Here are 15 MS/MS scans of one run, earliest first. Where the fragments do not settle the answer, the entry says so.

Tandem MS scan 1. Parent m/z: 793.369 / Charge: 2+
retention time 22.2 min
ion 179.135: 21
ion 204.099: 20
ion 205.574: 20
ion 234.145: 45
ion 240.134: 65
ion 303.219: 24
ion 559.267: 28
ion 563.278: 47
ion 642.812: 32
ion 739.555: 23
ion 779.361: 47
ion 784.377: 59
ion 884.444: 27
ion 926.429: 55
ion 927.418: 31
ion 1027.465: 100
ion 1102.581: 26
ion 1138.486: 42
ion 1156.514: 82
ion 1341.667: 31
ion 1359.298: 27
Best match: ATEKETFTDSNQSK - 0.99
Calculated mass: 1584.7267 Da; Explained intensity: 63%; Measured neutral mass: 1584.723 Da; Residues whose order the peaks leave open: A1-E3, T8-D9, S10-Q12, S13-K14
Annotated peaks: 234.145: y2, 563.278: y5, 779.361: y7, 926.429: y8, 1027.465: y9, 1156.514: y10, 642.812: y11^2, 559.267: b5, 1138.486: y10-H2O, 784.377: precursor-H2O^2

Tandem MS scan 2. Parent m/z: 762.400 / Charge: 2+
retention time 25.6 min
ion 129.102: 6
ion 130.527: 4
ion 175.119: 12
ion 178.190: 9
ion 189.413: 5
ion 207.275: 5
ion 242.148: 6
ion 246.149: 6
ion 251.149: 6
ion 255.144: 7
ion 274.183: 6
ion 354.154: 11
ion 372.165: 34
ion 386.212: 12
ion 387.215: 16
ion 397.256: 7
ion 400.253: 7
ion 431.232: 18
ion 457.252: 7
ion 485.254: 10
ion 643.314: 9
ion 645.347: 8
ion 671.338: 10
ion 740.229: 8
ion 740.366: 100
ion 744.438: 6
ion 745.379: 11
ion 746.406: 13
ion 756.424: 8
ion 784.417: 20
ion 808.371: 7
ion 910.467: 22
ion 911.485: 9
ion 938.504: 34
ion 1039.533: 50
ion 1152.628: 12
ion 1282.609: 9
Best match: FSHITPSTQQHLK - 0.90
Calculated mass: 1522.7892 Da; Explained intensity: 33%; Measured neutral mass: 1522.785 Da; Residues whose order the peaks leave open: F1-S2, P6-Q10, H11-K13
Annotated peaks: 397.256: y3, 938.504: y8, 1039.533: y9, 1152.628: y10, 645.347: y11^2, 372.165: b3, 485.254: b4, 129.102: y1-H2O, 354.154: b3-H2O, 457.252: a4

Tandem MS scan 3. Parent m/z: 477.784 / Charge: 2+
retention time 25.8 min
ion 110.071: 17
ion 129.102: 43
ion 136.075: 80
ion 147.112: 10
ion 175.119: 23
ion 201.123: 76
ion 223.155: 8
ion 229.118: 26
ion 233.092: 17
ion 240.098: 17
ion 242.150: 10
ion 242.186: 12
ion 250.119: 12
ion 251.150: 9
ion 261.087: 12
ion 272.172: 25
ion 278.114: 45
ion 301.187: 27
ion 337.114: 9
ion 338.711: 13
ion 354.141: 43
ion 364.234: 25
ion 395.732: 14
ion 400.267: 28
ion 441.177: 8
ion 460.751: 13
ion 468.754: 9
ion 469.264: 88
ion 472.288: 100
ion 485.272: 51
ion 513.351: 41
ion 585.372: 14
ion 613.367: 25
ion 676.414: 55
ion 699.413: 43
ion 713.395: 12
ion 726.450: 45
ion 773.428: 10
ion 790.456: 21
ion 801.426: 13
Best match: DILKPSPGK - 0.99
Calculated mass: 953.5546 Da; Explained intensity: 26%; Measured neutral mass: 953.553 Da; Residues whose order the peaks leave open: D1-I2, P5-S6, P7-G8
Annotated peaks: 147.112: y1, 301.187: y3, 485.272: y5, 613.367: y6, 726.450: y7, 229.118: b2, 129.102: y1-H2O, 201.123: a2
Likely interfering peptide: YNYLKPR, charge 2, m/z 477.26; its peaks: 175.119: y1, 272.172: y2, 278.114: b2, 400.267: y3, 441.177: b3, 513.351: y4, 676.414: y5, 790.456: y6

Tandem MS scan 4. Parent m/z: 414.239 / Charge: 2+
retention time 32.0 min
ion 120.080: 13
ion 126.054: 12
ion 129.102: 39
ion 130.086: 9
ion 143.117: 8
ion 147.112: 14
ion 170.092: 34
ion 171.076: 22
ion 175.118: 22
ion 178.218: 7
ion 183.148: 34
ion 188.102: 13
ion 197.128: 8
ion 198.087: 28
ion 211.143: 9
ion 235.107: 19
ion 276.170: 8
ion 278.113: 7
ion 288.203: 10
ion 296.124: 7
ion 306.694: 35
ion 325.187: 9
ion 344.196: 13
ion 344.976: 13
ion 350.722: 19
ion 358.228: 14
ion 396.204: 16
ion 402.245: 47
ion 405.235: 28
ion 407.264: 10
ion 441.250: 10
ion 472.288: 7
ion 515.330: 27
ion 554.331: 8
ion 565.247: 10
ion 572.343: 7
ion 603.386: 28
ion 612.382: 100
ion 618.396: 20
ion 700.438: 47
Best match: QSPINIR - 0.99
Calculated mass: 826.4661 Da; Explained intensity: 47%; Measured neutral mass: 826.463 Da; Residues whose order the peaks leave open: Q1-S2
Annotated peaks: 175.118: y1, 288.203: y2, 402.245: y3, 515.330: y4, 612.382: y5, 306.694: y5^2, 198.087: b2-H2O, 296.124: b3-NH3, 188.102: a2, 405.235: precursor-H2O^2, 183.148: int PI-CO, 211.143: int PI, 325.187: int PIN

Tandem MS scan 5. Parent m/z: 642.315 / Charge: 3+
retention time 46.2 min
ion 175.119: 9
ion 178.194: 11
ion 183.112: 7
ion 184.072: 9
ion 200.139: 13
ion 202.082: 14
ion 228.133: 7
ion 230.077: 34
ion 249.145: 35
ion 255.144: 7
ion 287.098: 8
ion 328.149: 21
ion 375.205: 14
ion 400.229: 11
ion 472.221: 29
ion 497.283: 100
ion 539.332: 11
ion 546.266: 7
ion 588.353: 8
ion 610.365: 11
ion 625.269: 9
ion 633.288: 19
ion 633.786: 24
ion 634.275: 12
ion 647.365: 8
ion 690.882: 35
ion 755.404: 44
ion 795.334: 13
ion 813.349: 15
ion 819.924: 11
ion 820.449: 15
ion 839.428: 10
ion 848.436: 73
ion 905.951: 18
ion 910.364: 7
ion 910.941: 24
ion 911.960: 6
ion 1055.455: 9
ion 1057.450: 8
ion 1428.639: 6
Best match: NDGEESTDRTPLLPGAPR - 0.99
Calculated mass: 1923.9286 Da; Explained intensity: 60%; Measured neutral mass: 1923.923 Da; Residues whose order the peaks leave open: T7-D8, R9-L12, G15-P17
Annotated peaks: 175.119: y1, 400.229: y4, 497.283: y5, 249.145: y5^2, 610.365: y6, 539.332: y10^2, 647.365: y12^2, 690.882: y13^2, 755.404: y14^2, 819.924: y15^2, 848.436: y16^2, 905.951: y17^2, 230.077: b2, 287.098: b3, 255.144: y2-NH3, 839.428: y16-H2O^2, 202.082: a2

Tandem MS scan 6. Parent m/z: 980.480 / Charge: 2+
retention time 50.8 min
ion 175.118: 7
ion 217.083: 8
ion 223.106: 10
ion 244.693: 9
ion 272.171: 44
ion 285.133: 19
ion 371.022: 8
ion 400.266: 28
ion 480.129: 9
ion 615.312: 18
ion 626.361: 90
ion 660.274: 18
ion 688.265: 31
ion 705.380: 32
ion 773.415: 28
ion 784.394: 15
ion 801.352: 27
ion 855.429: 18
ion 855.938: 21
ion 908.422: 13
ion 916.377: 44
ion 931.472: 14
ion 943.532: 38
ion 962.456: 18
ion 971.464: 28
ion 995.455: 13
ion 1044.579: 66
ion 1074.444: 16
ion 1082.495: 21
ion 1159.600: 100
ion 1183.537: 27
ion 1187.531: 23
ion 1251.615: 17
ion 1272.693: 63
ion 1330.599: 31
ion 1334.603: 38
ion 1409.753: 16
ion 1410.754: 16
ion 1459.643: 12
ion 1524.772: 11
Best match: SYGQDHLDTGLFPEKPR - 0.99
Calculated mass: 1958.9486 Da; Explained intensity: 74%; Measured neutral mass: 1958.945 Da; Residues whose order the peaks leave open: S1-Y2, G3-Q4, P13-E14
Annotated peaks: 175.118: y1, 272.171: y2, 400.266: y3, 626.361: y5, 943.532: y8, 1044.579: y9, 1159.600: y10, 1272.693: y11, 1409.753: y12, 705.380: y12^2, 1524.772: y13, 855.429: y15^2, 688.265: b6, 801.352: b7, 916.377: b8, 1074.444: b10, 1187.531: b11, 1334.603: b12, 223.106: a2, 660.274: a6, 971.464: precursor-H2O^2, 217.083: int DT, 855.938: y15^2 M+1, 1410.754: y12 M+1

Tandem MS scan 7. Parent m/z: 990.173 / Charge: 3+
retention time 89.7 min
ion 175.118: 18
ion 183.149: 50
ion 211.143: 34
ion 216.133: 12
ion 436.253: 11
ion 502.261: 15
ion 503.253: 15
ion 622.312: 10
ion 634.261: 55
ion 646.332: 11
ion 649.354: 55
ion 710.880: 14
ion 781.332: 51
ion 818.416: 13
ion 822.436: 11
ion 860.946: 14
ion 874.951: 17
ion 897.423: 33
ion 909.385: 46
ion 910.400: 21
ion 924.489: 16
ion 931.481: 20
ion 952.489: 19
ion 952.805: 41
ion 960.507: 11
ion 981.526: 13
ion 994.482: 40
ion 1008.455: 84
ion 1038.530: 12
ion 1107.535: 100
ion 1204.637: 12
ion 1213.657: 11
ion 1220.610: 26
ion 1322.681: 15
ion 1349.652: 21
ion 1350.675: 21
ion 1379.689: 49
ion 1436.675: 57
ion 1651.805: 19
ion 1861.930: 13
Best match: IPPLQADKEDPISKSEIVVQFPC(+57.02)SDR - 0.99
Calculated mass: 2967.5012 Da; Explained intensity: 63%; Measured neutral mass: 2967.497 Da; Residues whose order the peaks leave open: I1-P2, P3-D10, S13-K14, P22-D25
Annotated peaks: 175.118: y1, 634.261: y5, 781.332: y6, 909.385: y7, 1008.455: y8, 1107.535: y9, 1220.610: y10, 1349.652: y11, 1436.675: y12, 1651.805: y14, 1861.930: y16, 1379.689: y24^2, 211.143: b2, 1204.637: b11, 874.951: b16^2, 931.481: b17^2, 183.149: a2, 216.133: int SK, 436.253: int PPLQ

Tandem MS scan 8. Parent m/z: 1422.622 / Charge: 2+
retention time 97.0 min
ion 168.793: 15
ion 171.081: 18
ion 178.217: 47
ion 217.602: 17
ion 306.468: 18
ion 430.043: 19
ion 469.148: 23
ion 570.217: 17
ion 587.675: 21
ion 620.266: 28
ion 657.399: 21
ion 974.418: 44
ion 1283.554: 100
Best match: DISPEDYIDTESPVPPDPEQPDC(+57.02)TK - 0.60; other - 0.40
Measured neutral mass: 2843.229 Da
Annotated peaks: 620.266: y5, 974.418: y8, 1283.554: y11

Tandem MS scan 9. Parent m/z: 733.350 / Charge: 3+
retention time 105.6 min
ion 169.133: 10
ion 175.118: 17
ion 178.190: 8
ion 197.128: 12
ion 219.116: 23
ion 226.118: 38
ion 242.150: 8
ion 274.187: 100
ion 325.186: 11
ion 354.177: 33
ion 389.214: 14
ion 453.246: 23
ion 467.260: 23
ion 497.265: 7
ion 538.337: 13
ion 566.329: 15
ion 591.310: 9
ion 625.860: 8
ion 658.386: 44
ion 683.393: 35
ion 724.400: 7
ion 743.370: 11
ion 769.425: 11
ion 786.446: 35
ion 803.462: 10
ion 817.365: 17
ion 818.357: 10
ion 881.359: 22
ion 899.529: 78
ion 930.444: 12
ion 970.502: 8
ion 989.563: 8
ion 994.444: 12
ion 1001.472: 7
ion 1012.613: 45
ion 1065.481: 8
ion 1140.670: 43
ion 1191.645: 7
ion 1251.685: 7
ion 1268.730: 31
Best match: M(+15.99)VPTINAINYALGNEM(+15.99)VC(+57.02)R - 0.90
Calculated mass: 2197.0330 Da; Explained intensity: 15%; Measured neutral mass: 2197.028 Da; Residues whose order the peaks leave open: M1-A7, I8-N9, G13-C18
Annotated peaks: 175.118: y1, 881.359: y7, 994.444: y8, 1065.481: y9, 743.370: b7, 970.502: b9, 817.365: y7-CH4SO, 930.444: y8-CH4SO, 219.116: a2
Likely interfering peptide: VPQQILQGLVDVR, charge 2, m/z 732.93; its peaks: 197.128: b2, 274.187: y2, 325.186: b3, 389.214: y3, 453.246: b4, 566.329: b5, 658.386: y6, 786.446: y7, 899.529: y8, 1012.613: y9, 1140.670: y10, 1268.730: y11

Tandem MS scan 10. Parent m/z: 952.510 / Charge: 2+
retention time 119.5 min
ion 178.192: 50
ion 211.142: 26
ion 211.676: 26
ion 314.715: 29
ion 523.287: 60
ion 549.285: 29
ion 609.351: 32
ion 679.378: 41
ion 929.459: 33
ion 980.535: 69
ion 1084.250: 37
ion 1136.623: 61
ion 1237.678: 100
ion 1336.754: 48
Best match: GFSYLVTGVTTVGVAYAAK - 0.90
Calculated mass: 1903.0091 Da; Explained intensity: 59%; Measured neutral mass: 1903.005 Da; Residues whose order the peaks leave open: G1-L5, G8-V9, T10-V12, G13-V14, A15-K19
Annotated peaks: 523.287: y5, 679.378: y7, 980.535: y10, 1136.623: y12, 1237.678: y13, 1336.754: y14

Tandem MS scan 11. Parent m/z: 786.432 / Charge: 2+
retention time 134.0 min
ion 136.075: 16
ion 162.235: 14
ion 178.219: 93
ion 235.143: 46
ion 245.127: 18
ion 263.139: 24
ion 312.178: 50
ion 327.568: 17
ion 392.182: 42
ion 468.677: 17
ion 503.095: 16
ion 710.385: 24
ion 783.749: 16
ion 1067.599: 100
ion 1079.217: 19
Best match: VYELPFLVALDHR - 0.90
Calculated mass: 1570.8508 Da; Explained intensity: 58%; Measured neutral mass: 1570.849 Da; Residues whose order the peaks leave open: V1-Y2, P5-D11, H12-R13
Annotated peaks: 312.178: y2, 1067.599: y9, 263.139: b2, 392.182: b3, 245.127: b2-H2O, 235.143: a2, 136.075: immonium Y

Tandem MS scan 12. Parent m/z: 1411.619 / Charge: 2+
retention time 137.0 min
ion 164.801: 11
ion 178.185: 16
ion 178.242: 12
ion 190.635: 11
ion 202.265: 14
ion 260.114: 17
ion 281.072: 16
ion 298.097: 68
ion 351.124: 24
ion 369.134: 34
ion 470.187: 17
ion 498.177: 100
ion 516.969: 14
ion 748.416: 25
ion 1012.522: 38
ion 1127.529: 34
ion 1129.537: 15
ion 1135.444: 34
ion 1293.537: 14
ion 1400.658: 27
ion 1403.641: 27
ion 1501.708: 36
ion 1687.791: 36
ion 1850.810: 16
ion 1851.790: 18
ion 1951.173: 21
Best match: HC(+57.02)AEPFTEYWTC(+57.02)IDYTGQQLFR - 0.90
Calculated mass: 2821.2265 Da; Explained intensity: 61%; Measured neutral mass: 2821.223 Da; Residues whose order the peaks leave open: H1-C2, P5-Y9, C12-D14, Y15-T16, G17-R22
Annotated peaks: 748.416: y6, 1012.522: y8, 1400.658: y11, 1501.708: y12, 1687.791: y13, 298.097: b2, 369.134: b3, 498.177: b4, 1135.444: b9, 351.124: b3-H2O

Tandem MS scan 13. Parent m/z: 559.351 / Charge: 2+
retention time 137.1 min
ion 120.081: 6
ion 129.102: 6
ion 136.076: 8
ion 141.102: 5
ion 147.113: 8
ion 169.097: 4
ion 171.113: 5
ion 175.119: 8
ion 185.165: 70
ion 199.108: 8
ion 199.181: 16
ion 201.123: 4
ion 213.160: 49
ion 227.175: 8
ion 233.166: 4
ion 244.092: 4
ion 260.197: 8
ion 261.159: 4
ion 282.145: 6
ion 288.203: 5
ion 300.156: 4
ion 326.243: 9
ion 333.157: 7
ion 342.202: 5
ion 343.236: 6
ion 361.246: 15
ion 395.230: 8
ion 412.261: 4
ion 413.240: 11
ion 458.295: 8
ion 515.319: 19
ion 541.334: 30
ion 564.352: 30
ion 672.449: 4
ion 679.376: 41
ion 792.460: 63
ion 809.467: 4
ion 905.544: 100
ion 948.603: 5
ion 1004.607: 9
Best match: LVILDYIIR - 0.99
Calculated mass: 1116.6907 Da; Explained intensity: 68%; Measured neutral mass: 1116.687 Da; Residues whose order the peaks leave open: Y6-I7
Annotated peaks: 175.119: y1, 288.203: y2, 564.352: y4, 679.376: y5, 792.460: y6, 905.544: y7, 1004.607: y8, 213.160: b2, 326.243: b3, 185.165: a2, 199.181: int IL-CO, 227.175: int IL, 342.202: int ILD, 136.076: immonium Y

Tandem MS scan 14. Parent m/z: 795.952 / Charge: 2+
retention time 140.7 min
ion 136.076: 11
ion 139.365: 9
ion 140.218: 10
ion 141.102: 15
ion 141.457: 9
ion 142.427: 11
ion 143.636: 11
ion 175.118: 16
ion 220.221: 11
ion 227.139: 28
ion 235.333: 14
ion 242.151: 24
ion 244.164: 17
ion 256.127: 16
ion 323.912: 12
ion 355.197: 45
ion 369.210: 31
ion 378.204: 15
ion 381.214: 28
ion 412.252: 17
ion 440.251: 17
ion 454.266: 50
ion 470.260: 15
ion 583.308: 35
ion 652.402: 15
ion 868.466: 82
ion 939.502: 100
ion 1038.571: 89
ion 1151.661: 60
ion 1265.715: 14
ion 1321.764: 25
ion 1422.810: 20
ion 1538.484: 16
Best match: APTGLLVAGASFLAFR - 0.90
Calculated mass: 1589.8930 Da; Explained intensity: 59%; Measured neutral mass: 1589.889 Da; Residues whose order the peaks leave open: A1-P2, G4-L5, G9-F15
Annotated peaks: 175.118: y1, 868.466: y8, 939.502: y9, 470.260: y9^2, 1038.571: y10, 1151.661: y11, 1321.764: y13, 1422.810: y14, 440.251: b5, 652.402: b7, 141.102: a2, 242.151: a3, 256.127: int PTG, 369.210: int PTGL

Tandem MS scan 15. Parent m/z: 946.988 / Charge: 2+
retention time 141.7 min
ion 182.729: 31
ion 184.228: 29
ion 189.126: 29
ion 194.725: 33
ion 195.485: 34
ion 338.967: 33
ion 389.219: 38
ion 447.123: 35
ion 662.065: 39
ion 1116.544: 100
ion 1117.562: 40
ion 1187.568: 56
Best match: QIFFGLAPGWVVNMADK - 0.90
Calculated mass: 1891.9655 Da; Explained intensity: 47%; Measured neutral mass: 1891.961 Da; Residues whose order the peaks leave open: Q1-F3, F4-L6, P8-W10, V11-K17
Annotated peaks: 1116.544: y10, 1187.568: y11, 389.219: b3, 1117.562: b10

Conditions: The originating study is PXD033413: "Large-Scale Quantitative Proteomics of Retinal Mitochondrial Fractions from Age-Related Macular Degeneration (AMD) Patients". The sample analysed here came from Homo sapiens. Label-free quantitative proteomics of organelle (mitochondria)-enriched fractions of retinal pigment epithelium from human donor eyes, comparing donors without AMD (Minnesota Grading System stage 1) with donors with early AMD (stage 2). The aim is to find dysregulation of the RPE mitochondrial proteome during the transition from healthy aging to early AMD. Sample details: material: retinal pigment epithelium, organelle-enriched fraction; clinical group: no AMD (Minnesota Grading System stage 1). Protein cleavage by trypsin. The data come from Orbitrap Fusion Lumos.